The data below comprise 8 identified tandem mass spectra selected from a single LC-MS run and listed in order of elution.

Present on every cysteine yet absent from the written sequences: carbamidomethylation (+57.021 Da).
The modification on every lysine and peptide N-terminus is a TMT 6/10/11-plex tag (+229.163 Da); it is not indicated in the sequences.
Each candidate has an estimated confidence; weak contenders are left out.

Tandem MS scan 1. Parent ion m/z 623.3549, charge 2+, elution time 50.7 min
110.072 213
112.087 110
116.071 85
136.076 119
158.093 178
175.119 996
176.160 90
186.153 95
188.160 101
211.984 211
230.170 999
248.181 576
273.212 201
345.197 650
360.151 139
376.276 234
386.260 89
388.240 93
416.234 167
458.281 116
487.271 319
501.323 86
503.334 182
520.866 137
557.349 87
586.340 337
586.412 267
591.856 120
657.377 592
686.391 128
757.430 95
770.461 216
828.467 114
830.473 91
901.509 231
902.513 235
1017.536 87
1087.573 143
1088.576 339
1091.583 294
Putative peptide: DAAVAIVSDR
How sure: very strong
Alternative assignments: none in contention
Cleavages seen: 7 of 9
Ion assignments: {"tag ion": 230.17, "y1": 175.12, "b1": 345.20, "b5": 657.38, "b4": 586.34, "b3": 487.27, "y9 13C": 902.51, "y9": 901.51, "b6": 770.46, "y1-NH3": 158.09, "b2": 416.23, "y3-NH3": 360.15, "imm. R-NH3": 112.09, "a2": 388.24, "y8": 830.47}
Probably co-isolated: DLVEAAPKPIK, charge 3, m/z 623.40; its peaks: y1 376.28, b2 458.28, b3 557.35, y3 586.41, b4 686.39, b5 757.43, b6 828.47

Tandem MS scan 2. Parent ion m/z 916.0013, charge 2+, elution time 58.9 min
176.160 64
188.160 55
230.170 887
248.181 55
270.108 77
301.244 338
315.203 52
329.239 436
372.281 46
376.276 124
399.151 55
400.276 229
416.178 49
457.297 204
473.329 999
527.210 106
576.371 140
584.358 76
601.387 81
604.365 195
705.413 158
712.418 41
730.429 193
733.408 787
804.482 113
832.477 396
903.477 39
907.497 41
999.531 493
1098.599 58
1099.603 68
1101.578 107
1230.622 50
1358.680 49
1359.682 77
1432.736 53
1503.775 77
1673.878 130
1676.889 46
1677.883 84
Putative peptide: VAGFEVPGDEQPK
How sure: very strong
Alternative assignments: none in contention
Cleavages seen: 10 of 12 | From protein: Phycobilisome rod-core linker polypeptide (Synpcc7942_2030, Q31LK9) | Species: Synechococcus elongatus
Ion assignments: {"y2": 473.33, "tag ion": 230.17, "b5": 733.41, "y7": 999.53, "b1": 329.24, "b6": 832.48, "a1": 301.24, "b2": 400.28, "b3": 457.30, "b4": 604.37, "y4": 730.43, "a5": 705.41, "a4": 576.37, "y1": 376.28, "a6": 804.48, "b9": 1101.58, "internal PGDEQ": 527.21, "y3": 601.39, "internal PGD": 270.11, "b11 13C": 1359.68, "y3-NH3": 584.36, "y8 13C": 1099.60, "y8": 1098.60, "internal PGDE": 399.15, "b10": 1230.62, "b11": 1358.68, "a2": 372.28, "prec-NH3^2+": 907.50, "y4-H2O": 712.42}

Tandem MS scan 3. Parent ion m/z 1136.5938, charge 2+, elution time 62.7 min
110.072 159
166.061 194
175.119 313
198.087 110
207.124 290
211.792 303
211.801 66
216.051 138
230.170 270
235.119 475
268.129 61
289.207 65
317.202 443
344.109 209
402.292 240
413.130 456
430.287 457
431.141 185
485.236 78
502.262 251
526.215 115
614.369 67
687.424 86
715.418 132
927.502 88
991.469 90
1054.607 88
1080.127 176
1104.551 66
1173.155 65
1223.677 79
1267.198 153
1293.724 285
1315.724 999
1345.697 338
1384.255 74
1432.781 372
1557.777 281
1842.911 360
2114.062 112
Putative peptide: SLPSTPDGAILASTTEPTER
How sure: strong
Alternative assignments: none in contention
Cleavages seen: 9 of 19 | From protein: Pentapeptide repeat (Synpcc7942_0415, Q31R72) | Species: Synechococcus elongatus
Ion assignments: {"b2": 430.29, "b1": 317.20, "y18": 1842.91, "y13": 1345.70, "y1": 175.12, "y15": 1557.78, "tag ion": 230.17, "y4": 502.26, "a2": 402.29, "b5": 715.42, "y9": 991.47, "b7": 927.50, "a5": 687.42, "y4-NH3": 485.24, "b4": 614.37, "y10": 1104.55, "a1": 289.21}

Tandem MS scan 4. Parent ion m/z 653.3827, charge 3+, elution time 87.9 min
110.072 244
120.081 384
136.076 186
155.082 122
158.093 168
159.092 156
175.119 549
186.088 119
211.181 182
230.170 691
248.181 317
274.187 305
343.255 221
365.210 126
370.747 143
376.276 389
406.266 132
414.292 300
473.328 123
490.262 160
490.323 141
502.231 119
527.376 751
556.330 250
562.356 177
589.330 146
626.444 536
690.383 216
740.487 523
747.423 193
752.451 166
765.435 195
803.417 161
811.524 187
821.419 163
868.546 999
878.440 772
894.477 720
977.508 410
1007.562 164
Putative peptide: IALVNAGIVGMTVSEVR
How sure: very strong
Alternative assignments: none in contention
Cleavages seen: 15 of 16 | From protein: Nitrogen regulatory protein P-II (glnB, P0A3F4) | Species: Synechococcus elongatus
Ion assignments: {"b7": 868.55, "y8": 878.44, "b3": 527.38, "tag ion": 230.17, "y1": 175.12, "b4": 626.44, "b5": 740.49, "y9": 977.51, "y2": 274.19, "b2": 414.29, "b1": 343.26, "y6": 690.38, "b6": 811.52, "y1-NH3": 158.09, "y7": 821.42, "y4": 490.26, "y5": 589.33, "internal NA": 186.09}

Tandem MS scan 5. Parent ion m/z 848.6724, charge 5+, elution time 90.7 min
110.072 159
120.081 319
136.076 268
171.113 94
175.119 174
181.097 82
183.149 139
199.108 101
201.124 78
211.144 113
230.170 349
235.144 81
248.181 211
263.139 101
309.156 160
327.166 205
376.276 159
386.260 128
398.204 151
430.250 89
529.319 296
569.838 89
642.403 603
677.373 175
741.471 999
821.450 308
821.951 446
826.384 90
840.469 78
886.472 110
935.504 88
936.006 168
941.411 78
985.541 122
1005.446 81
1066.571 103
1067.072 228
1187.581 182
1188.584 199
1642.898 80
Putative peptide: EAVLVPTQAVTPLAGANFVYVVEPKPNSPDQFQVR
How sure: strong
Alternative assignments: none in contention
Cleavages seen: 10 of 34 | From protein: Secretion protein HlyD (Synpcc7942_2368, Q31KM1) | Species: Synechococcus elongatus
Ion assignments: {"b5": 741.47, "b4": 642.40, "y12^2+ 13C": 821.95, "tag ion": 230.17, "imm. F": 120.08, "y12^2+": 821.45, "b3": 529.32, "imm. Y": 136.08, "y16^2+ 13C": 1067.07, "internal PTQ": 327.17, "y10 13C": 1188.58, "y10": 1187.58, "y5": 677.37, "y1": 175.12, "y14^2+ 13C": 936.01, "internal PTQ-H2O": 309.16, "internal PTQA": 398.20, "internal PL-CO": 183.15, "internal PL": 211.14, "y16^2+": 1066.57, "internal PT": 199.11, "internal VY": 263.14, "internal AV": 171.11, "b2": 430.25, "y14^2+": 935.50, "internal PT-H2O": 181.10, "internal VY-CO": 235.14, "internal VT": 201.12}

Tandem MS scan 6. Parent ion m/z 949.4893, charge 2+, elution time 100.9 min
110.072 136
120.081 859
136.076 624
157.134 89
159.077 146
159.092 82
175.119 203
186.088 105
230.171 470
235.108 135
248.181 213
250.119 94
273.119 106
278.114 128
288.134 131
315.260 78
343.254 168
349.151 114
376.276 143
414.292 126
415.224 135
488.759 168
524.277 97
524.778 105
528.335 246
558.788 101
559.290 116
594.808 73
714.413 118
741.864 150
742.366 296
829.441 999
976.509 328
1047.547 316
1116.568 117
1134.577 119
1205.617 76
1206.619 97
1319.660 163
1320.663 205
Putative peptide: LANWDFASANYAAAIA
How sure: very strong
Alternative assignments: none in contention
Cleavages seen: 10 of 15
Ion assignments: {"b5": 829.44, "imm. F": 120.08, "imm. Y": 136.08, "tag ion": 230.17, "b6": 976.51, "b7": 1047.55, "b3": 528.34, "b10 13C": 1320.66, "b1": 343.25, "b10": 1319.66, "internal AS": 159.08, "internal YA": 235.11, "internal NY": 278.11, "b2": 414.29, "b8": 1134.58, "b4": 714.41, "b8-H2O": 1116.57, "internal ANY": 349.15, "internal SAN": 273.12, "internal AN": 186.09, "b9 13C": 1206.62, "internal NY-CO": 250.12, "imm. W": 159.09, "a1": 315.26, "b9": 1205.62}

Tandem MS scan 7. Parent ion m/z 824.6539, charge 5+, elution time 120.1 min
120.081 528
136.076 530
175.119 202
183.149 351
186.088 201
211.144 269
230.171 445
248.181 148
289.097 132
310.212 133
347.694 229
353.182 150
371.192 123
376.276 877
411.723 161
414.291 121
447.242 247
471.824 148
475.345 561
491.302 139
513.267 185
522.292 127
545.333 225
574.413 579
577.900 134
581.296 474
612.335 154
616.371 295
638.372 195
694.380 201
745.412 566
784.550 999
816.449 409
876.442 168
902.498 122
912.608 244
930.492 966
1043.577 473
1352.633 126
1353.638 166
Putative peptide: ALMAEANIPTATAAVFTNAAAALDYVCQQGAPIVVK
How sure: strong
Alternative assignments: none in contention
Cleavages seen: 12 of 35 | From protein: Phosphoribosylamine--glycine ligase (purD, Q31PR4) | Species: Synechococcus elongatus
Ion assignments: {"y5": 784.55, "b7": 930.49, "y1": 376.28, "y3": 574.41, "b5": 745.41, "y2": 475.35, "imm. Y": 136.08, "imm. F": 120.08, "b8": 1043.58, "tag ion": 230.17, "b6": 816.45, "internal IP-CO": 183.15, "b4": 616.37, "internal IP": 211.14, "y7": 912.61, "b3": 545.33, "internal AN": 186.09, "internal PTATAA": 513.27, "internal PIV": 310.21, "internal CQ": 289.10, "internal PTAT": 371.19, "a7": 902.50, "b2": 414.29}

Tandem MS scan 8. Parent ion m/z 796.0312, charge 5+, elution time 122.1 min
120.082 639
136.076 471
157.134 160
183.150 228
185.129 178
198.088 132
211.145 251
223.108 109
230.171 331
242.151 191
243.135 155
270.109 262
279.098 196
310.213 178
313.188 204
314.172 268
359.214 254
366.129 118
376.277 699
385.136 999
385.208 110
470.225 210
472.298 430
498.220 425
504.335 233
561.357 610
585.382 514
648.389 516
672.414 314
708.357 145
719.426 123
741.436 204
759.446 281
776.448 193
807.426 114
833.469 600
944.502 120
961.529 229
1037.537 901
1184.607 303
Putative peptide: ELLSSYDFPGDDIPIVAGSALQALEAIQGGASGQK
How sure: strong
Alternative assignments: none in contention
Cleavages seen: 15 of 34 | From protein: Elongation factor Tu (tuf, P33171) | Species: Synechococcus elongatus
Ion assignments: {"internal PGDD": 385.14, "b7": 1037.54, "y1": 376.28, "imm. F": 120.08, "y3": 561.36, "y7": 833.47, "y4": 648.39, "b3": 585.38, "imm. Y": 136.08, "b2": 472.30, "internal PGDDI": 498.22, "tag ion": 230.17, "b4": 672.41, "b8": 1184.61, "b5": 759.45, "internal ALE": 314.17, "internal PGD": 270.11, "b1": 359.21, "internal IP": 211.15, "y2": 504.34, "y8": 961.53, "internal IP-CO": 183.15, "internal ALQ": 313.19, "b5-H2O": 741.44, "internal YD": 279.10, "y6": 776.45, "internal LQ": 242.15, "internal AL": 185.13, "internal PIV": 310.21, "internal AL-CO": 157.13, "internal LE": 243.14, "y5": 719.43, "y8-NH3": 944.50, "internal SYD": 366.13, "internal ALEA": 385.21}

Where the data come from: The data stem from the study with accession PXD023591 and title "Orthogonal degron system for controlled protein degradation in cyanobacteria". Organism(s): Synechococcus elongatus PCC 7942 = FACHB-805. The study installs and optimizes an orthogonal degron system for inducible, controlled protein degradation in the cyanobacterium Synechococcus elongatus PCC 7942. Proteome-wide effects were assessed by TMT-labelled quantitative proteomics comparing uninduced cultures with cultures induced for 2 h and 4 h, three replicates each, all multiplexed in one run. Recorded for this sample: strain: PCC 7942; method: TMT labelling, nanoLC-MS/MS Q Exactive HF-X, HCD DDA; mixed conditions: uninduced, 2 h induced, 4 h induced degron system (3 replicates each). The proteins were cleaved with trypsin.